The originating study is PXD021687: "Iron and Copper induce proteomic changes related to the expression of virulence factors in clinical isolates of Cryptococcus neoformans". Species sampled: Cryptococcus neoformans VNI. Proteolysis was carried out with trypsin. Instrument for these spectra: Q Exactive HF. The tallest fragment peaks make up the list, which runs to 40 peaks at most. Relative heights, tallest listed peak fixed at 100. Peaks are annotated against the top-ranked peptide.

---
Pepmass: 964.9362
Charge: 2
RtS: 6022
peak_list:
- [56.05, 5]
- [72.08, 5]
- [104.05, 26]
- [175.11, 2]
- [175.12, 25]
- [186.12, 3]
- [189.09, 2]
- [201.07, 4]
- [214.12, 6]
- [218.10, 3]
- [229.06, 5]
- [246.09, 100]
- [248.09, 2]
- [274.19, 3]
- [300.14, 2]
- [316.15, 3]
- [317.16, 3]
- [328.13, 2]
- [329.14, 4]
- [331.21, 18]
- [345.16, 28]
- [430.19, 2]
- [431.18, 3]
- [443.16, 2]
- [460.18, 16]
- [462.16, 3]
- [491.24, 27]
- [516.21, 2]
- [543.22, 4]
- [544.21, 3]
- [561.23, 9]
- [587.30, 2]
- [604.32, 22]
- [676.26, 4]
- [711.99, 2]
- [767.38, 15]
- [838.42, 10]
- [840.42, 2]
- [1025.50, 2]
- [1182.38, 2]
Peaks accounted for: {"imm. V": 72.08, "imm. M": 104.05, "y1": 175.12, "NV-CO internal": 186.12, "NV internal": 214.12, "a2": 218.10, "b2-NH3": 229.06, "b2": 246.09, "y2": 274.19, "VDT internal": 316.15, "a3": 317.16, "b3-NH3": 328.13, "NVD internal": 329.14, "y3": 331.21, "b3": 345.16, "NVDT internal": 430.19, "VDTD internal": 431.18, "b4-NH3": 443.16, "b4": 460.18, "y4": 491.24, "b5-H2O": 543.22, "b5-NH3": 544.21, "b5": 561.23, "y5": 604.32, "b6": 676.26, "y6": 767.38, "y7": 838.42}
Leading candidate: MNVDTDTQWAYLC(+57.02)GVR
How sure: 99%
Alternative assignments: none
Mods: carbamidomethylation on C13
Formula: C82H125N23O27S2
Theoretical neutral mass: 1927.8557 Da
Matched intensity: 92%
Bond coverage: 12 of 15
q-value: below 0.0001
Protein: Fructose-bisphosphate aldolase (CNAG_06770, J9VI18)
Location: 286-301
Organism: Cryptococcus neoformans
Measured neutral mass: 1927.858 Da
Residues the ladder does not order: M1-N2, T7-W9